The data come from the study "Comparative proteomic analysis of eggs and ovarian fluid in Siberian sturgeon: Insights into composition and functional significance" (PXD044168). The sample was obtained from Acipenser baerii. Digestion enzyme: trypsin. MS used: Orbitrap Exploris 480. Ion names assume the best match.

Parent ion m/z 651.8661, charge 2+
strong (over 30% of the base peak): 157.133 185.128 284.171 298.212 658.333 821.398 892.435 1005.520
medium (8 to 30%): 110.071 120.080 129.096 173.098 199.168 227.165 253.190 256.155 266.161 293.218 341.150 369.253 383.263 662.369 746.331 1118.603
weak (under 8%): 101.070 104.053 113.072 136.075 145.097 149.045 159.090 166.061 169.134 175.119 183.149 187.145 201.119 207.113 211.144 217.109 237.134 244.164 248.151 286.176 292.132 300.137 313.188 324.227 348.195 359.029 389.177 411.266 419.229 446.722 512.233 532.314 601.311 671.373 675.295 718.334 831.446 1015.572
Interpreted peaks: 284.171 (y2); 601.311 (y5); 658.333 (y6); 821.398 (y7); 892.435 (y8); 446.722 (y8 2+); 1005.520 (y9); 1118.603 (y10); 185.128 (b2); 298.212 (b3); 266.161 (y2-H2O); 157.133 (a2); 237.134 (internal-VH); 104.053 (imm(M)); 110.071 (imm(H)); 136.075 (imm(Y))
Proposed peptide: IALLAYGSMVHK 99%
Modifications: none
Matched intensity: 64%
Bonds covered: 7 of 11
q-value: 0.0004
Precursor neutral mass: 1301.718 Da